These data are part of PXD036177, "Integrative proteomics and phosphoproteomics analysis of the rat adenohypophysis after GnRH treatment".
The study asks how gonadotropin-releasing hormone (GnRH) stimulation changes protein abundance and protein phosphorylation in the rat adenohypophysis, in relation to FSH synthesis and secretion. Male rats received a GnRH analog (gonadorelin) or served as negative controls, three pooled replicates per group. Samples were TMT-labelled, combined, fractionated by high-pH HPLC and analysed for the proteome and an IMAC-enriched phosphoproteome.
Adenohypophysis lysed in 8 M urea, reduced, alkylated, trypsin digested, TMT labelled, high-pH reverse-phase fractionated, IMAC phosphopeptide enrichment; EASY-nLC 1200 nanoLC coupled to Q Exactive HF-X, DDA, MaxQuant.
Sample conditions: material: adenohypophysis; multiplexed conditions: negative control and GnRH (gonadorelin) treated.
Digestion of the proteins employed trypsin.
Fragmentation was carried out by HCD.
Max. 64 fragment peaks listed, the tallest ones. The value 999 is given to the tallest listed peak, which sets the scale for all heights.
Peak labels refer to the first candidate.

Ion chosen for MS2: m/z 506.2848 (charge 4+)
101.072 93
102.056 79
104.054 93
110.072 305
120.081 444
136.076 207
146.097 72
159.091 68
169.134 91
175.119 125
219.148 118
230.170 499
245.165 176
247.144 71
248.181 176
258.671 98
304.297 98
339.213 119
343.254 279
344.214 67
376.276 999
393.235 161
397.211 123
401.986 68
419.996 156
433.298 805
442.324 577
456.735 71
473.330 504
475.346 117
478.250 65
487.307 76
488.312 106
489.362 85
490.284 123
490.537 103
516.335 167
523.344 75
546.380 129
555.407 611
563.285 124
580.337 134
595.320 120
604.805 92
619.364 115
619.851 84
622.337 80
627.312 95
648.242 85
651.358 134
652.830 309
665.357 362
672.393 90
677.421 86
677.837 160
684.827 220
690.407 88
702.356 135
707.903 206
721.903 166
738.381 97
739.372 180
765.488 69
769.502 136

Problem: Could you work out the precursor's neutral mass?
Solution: The m/z less the proton mass (1.00728), all multiplied by 4, is 2021.110 Da.

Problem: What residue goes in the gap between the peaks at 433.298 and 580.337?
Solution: Gap of 147.039 observed, consistent with residue mass 147.035 for methionine (M) with oxidation.

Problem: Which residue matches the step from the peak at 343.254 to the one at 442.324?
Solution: The observed gap, 99.070, agrees with the residue mass of valine (V), 99.068.

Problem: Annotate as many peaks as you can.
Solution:
- y1, 376.276
- y2, 433.298
- b3, 555.407
- b2, 442.324
- whole tag, 230.170
- b9^2, 665.357
- y9-CH4SO^2, 652.830
- b1, 343.254
- y9^2, 684.827
- y3-CH4SO, 516.335
- b10^2, 721.903
- b5, 769.502
- y3, 580.337
- prec-CH4SO^4, 490.284
- prec-CH4SO^4 iso1, 490.537
- y8^2, 627.312
- immonium M, 104.054
- immonium E, 102.056

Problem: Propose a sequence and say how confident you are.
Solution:
#1 (+229.16)-IVLVDDREC(+57.02)LM(+15.99)GK(+229.16) (99%)

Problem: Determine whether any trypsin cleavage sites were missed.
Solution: 1, C-terminal to R7.

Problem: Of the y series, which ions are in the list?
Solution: y1, y2, y3, y8 and y9.